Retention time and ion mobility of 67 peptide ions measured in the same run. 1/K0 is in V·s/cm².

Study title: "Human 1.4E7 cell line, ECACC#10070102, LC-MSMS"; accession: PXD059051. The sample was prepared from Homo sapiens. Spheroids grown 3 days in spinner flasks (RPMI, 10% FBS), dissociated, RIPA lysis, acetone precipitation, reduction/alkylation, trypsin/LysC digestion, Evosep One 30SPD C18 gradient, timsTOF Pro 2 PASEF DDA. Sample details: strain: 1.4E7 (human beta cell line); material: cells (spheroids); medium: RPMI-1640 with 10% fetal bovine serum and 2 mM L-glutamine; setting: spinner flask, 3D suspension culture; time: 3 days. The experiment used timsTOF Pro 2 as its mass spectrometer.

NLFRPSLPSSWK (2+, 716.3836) RT 29.2 min; 1/K0 = 0.990
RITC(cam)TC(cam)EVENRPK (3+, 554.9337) RT 6.3 min; 1/K0 = 0.820
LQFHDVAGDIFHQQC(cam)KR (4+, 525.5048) RT 25.0 min; 1/K0 = 0.793
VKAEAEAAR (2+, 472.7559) RT 4.3 min; 1/K0 = 0.798
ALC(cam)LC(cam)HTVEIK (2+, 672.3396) RT 20.3 min; 1/K0 = 0.992
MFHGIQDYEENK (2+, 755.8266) RT 17.5 min; 1/K0 = 0.989
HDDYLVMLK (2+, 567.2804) RT 25.9 min; 1/K0 = 0.926
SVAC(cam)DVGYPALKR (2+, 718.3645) RT 16.8 min; 1/K0 = 1.005
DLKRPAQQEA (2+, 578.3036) RT 6.5 min; 1/K0 = 0.874
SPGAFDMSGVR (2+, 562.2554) RT 20.4 min; 1/K0 = 0.847
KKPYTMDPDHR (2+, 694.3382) RT 5.4 min; 1/K0 = 0.935
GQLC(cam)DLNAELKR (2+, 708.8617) RT 18.6 min; 1/K0 = 1.026
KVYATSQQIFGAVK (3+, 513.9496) RT 20.8 min; 1/K0 = 0.778
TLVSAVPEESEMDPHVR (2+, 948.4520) RT 23.1 min; 1/K0 = 1.238
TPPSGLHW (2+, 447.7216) RT 23.4 min; 1/K0 = 0.767
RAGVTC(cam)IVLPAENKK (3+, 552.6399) RT 15.4 min; 1/K0 = 0.849
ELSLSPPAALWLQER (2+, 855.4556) RT 39.9 min; 1/K0 = 1.088
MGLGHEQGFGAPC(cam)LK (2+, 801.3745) RT 22.1 min; 1/K0 = 1.050
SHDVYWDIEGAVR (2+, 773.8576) RT 28.7 min; 1/K0 = 1.007
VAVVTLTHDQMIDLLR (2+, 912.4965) RT 35.8 min; 1/K0 = 1.204
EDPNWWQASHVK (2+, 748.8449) RT 21.4 min; 1/K0 = 1.010
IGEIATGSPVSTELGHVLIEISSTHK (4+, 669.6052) RT 40.8 min; 1/K0 = 0.904
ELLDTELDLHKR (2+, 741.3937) RT 21.3 min; 1/K0 = 1.037
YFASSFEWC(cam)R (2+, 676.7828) RT 31.0 min; 1/K0 = 0.938
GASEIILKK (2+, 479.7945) RT 11.3 min; 1/K0 = 0.814
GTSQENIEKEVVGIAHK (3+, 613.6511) RT 22.4 min; 1/K0 = 0.874
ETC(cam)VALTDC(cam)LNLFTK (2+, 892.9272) RT 37.3 min; 1/K0 = 1.123
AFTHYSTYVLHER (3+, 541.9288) RT 16.9 min; 1/K0 = 0.816
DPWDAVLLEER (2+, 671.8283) RT 37.4 min; 1/K0 = 0.948
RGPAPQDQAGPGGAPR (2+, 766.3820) RT 6.7 min; 1/K0 = 0.988
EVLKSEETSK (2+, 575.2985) RT 5.3 min; 1/K0 = 0.882
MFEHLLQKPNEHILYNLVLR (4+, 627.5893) RT 34.6 min; 1/K0 = 0.915
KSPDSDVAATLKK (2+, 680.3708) RT 8.7 min; 1/K0 = 0.962
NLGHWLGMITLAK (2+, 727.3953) RT 36.6 min; 1/K0 = 1.011
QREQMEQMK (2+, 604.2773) RT 5.6 min; 1/K0 = 0.899
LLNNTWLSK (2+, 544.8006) RT 26.4 min; 1/K0 = 0.851
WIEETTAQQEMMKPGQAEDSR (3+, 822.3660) RT 21.5 min; 1/K0 = 0.957
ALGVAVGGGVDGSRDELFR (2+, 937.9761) RT 28.0 min; 1/K0 = 1.237
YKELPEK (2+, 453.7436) RT 6.5 min; 1/K0 = 0.767
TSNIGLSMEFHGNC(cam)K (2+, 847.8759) RT 20.7 min; 1/K0 = 1.117
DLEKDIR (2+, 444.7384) RT 9.7 min; 1/K0 = 0.783
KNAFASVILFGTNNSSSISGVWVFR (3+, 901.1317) RT 42.0 min; 1/K0 = 1.110
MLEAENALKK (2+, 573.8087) RT 12.4 min; 1/K0 = 0.920
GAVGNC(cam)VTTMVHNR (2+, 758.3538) RT 14.5 min; 1/K0 = 1.051
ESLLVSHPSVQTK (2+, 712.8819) RT 15.1 min; 1/K0 = 1.008
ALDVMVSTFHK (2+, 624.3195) RT 24.2 min; 1/K0 = 0.952
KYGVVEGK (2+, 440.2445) RT 6.1 min; 1/K0 = 0.786
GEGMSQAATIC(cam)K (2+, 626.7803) RT 11.1 min; 1/K0 = 0.916
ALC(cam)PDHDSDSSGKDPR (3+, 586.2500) RT 5.6 min; 1/K0 = 0.861
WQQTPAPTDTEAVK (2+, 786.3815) RT 14.9 min; 1/K0 = 1.001
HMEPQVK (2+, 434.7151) RT 5.4 min; 1/K0 = 0.795
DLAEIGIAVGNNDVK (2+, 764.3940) RT 31.9 min; 1/K0 = 1.102
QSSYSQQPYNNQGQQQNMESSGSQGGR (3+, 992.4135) RT 10.6 min; 1/K0 = 0.965
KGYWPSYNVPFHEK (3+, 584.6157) RT 24.3 min; 1/K0 = 0.843
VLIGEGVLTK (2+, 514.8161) RT 27.1 min; 1/K0 = 0.860
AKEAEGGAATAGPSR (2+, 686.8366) RT 4.9 min; 1/K0 = 0.920
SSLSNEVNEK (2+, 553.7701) RT 8.4 min; 1/K0 = 0.858
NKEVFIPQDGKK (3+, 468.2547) RT 9.1 min; 1/K0 = 0.764
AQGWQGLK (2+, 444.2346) RT 15.3 min; 1/K0 = 0.765
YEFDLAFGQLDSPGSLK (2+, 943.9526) RT 39.2 min; 1/K0 = 1.145
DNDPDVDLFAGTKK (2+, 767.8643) RT 23.0 min; 1/K0 = 1.056
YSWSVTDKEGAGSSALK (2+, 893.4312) RT 19.1 min; 1/K0 = 1.103
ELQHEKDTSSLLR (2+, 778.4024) RT 10.9 min; 1/K0 = 1.050
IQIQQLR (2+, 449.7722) RT 17.3 min; 1/K0 = 0.783
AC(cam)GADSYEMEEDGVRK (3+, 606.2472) RT 11.7 min; 1/K0 = 0.832
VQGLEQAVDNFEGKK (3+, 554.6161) RT 26.4 min; 1/K0 = 0.804
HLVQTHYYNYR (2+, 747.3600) RT 10.7 min; 1/K0 = 1.024